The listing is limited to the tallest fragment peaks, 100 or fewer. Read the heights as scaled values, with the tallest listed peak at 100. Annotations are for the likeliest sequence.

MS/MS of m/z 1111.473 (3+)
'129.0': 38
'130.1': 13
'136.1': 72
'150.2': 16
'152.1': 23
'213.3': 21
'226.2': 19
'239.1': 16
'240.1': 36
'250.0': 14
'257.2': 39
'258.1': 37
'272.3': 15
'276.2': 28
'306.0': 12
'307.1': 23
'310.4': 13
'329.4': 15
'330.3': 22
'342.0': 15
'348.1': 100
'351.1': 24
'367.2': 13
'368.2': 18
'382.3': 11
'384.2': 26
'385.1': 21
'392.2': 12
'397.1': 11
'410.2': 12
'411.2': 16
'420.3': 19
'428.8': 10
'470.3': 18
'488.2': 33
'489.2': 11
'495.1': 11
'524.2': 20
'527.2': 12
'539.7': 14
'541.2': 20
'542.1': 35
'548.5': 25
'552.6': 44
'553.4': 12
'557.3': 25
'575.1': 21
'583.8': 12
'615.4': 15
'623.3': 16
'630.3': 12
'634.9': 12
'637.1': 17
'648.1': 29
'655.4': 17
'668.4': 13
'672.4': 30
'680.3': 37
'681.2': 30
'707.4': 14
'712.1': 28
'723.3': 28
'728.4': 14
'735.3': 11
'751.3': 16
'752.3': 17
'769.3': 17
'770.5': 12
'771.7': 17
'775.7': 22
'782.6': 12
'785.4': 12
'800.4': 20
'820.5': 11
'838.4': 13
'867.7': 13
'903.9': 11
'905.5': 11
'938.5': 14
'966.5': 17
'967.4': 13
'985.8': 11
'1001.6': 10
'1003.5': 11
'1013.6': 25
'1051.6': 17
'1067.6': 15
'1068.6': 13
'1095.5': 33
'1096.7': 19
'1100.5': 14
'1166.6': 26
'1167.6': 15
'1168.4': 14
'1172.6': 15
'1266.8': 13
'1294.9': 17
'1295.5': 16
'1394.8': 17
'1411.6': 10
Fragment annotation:
  129.0 y(1)-H2O
  680.3 b(5)
  488.2 y(4)
  1095.5 b(9)
  672.4 y(6)-H3PO4
  276.2 y(2)
  557.3 y(5)-H3PO4
  800.4 y(7)-H3PO4
  524.2 a(4)
  1096.7 b(9) isotope
  470.3 y(4)-H2O
  966.5 b(8)
  1051.6 b(18)-H2O(2+)
  752.3 y(6)-H2O
  751.3 b(6)
  1172.6 y(11)-H3PO4
  938.5 a(8)
  1100.5 y(9)
  838.4 b(7)
  967.4 b(8) isotope
  583.8 b(10)(2+)
  489.2 y(4) isotope
  903.9 b(15)(2+)
Peptide call: EREHQASQEAQQQQQQQGLSDQDS(ph)PDEK
Posterior probability: 0.98
Competing matches: none
Formula: C128H203N44O59P
Calculated mass: 3331.3975 Da
Matched intensity: 24%
Backbone bonds with an ion: 10 of 27
From protein: Transmembrane and coiled-coil domains protein 2 (Tmcc2, Q80W04)
Protein's organism: Mus musculus
Measured neutral mass: 3331.397 Da
Order not shown by the fragments: E1-Q5, Q16-L19, S20-S24, P25-D26, E27-K28

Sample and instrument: Sample species: Mus musculus. The measurements were made on Orbitrap Fusion Lumos. Expect fragment mass errors of up to 0.5 m/z.